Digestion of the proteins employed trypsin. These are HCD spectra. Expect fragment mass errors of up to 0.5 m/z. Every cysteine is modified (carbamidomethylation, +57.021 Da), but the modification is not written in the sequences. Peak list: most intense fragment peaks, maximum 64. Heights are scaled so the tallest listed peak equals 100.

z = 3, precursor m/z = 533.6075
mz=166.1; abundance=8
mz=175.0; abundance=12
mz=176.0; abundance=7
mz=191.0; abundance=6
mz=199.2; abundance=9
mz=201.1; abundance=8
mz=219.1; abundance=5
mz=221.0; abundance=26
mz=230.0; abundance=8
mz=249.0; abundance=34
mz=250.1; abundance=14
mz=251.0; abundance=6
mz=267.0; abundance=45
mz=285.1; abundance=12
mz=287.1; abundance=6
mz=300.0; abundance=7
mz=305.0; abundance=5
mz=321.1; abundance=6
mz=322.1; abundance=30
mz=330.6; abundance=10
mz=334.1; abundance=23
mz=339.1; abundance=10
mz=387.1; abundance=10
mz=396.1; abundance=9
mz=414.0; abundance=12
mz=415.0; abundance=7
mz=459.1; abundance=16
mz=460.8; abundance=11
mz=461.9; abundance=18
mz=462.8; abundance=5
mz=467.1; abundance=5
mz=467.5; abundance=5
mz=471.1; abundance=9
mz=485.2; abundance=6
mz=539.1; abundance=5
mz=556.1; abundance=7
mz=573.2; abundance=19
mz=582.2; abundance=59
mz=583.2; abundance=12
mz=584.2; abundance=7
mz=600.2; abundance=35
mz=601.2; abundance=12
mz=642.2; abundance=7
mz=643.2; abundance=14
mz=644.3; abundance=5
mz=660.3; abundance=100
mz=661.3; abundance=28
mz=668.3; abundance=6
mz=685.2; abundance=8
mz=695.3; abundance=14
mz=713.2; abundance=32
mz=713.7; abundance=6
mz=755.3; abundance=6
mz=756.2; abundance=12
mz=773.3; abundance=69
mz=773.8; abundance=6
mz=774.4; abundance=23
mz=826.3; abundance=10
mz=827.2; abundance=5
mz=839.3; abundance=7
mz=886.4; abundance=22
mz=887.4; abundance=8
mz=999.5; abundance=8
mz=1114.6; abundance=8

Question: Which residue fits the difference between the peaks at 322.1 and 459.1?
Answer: The gap comes to 137.0. The residue that fits is histidine (H), residue mass 137.1.

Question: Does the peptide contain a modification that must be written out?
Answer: None to report.

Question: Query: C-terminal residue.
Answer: The residue is arginine (R).

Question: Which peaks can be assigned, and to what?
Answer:
ion	m/z
y5+	660.3
y6+	773.3
b5-H2O+	582.2
b2+	267.0
b5+	600.2
b2-H2O+	249.0
b6+	713.2
y2+	322.1
y5+ isotope	661.3
y8+++	334.1
y7+	886.4
y4+	573.2
y3+	459.1
y5-NH3+	643.2
b3+	414.0
y1+	175.0
b5+ isotope	601.2
b5-H2O+ isotope	583.2
y6++	387.1
y5++	330.6
b7+	826.3
b3-H2O+ or y10+++	396.1
y8+	999.5
y9+	1114.6
y7+ isotope	887.4
y3++	230.0
y5-H2O+	642.2
y6-H2O+	755.3
y4++	287.1
b4+	485.2
b7+ isotope	827.2
y5-NH3+ isotope	644.3
b4-H2O+	467.1
y2-NH3+	305.0

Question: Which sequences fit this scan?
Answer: EHFADLLLSNHFR
Estimated probability: 99%
Alternative assignments: nothing close

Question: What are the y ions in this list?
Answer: y1, y2, y3, y4, y5, y6, y7, y8 and y9.

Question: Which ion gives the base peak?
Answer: Assignment for m/z 660.3: y5+, i.e. the last 5 residues (SNHFR), charge 1+.

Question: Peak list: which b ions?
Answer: b2, b3, b4, b5, b6 and b7.

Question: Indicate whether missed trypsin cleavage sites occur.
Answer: No missed sites.